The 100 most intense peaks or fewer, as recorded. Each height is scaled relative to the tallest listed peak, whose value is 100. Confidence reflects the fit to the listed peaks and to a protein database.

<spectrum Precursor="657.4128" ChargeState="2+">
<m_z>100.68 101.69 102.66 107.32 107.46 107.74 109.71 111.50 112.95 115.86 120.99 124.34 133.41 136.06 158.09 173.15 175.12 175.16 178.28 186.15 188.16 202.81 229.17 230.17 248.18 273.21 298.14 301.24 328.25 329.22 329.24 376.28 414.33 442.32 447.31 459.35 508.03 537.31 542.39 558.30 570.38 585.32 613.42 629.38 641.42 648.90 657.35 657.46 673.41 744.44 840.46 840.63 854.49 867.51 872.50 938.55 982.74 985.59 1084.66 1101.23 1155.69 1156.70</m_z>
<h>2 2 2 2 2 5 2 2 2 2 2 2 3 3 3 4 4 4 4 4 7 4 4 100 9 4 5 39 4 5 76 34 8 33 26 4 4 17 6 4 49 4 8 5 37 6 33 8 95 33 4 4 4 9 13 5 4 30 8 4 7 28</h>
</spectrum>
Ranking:
  [TMT6plex]-VIQAPEAK[TMT6plex] (confidence 0.99)
PTMs: a TMT 6/10/11-plex tag on the N-terminus and a TMT 6/10/11-plex tag on K8
Chemical formula: C54[13C]8H106N12[15N]2O16
Bonds covered: 6 of 7
Species: Mus musculus
Neutral mass: 1312.811 Da
Order not shown by the fragments: P5-E6
Peak identities: cleaved tag = 230.17 | int. APE = 298.14 | a1 = 301.24 | b1 = 329.24 | y1 = 376.28 | a2 = 414.33 | b2 = 442.32 | y2 = 447.31 | a3 = 542.39 | b3 = 570.38 | a4 = 613.42 | b4 = 641.42 | parent-NH3²⁺ = 648.90 | y4 = 673.41 | y5 = 744.44 | y6-H2O = 854.49 | b6 = 867.51 | y6 = 872.50 | b7 = 938.55 | y7 = 985.59

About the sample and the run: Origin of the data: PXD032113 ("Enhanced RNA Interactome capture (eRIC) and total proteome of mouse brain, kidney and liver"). Sampled organism(s): Mus musculus. Experimental condition: strain: C57BL/6J; genotype: wild type. The proteins underwent trypsin digestion. Acquired on Orbitrap Fusion Lumos.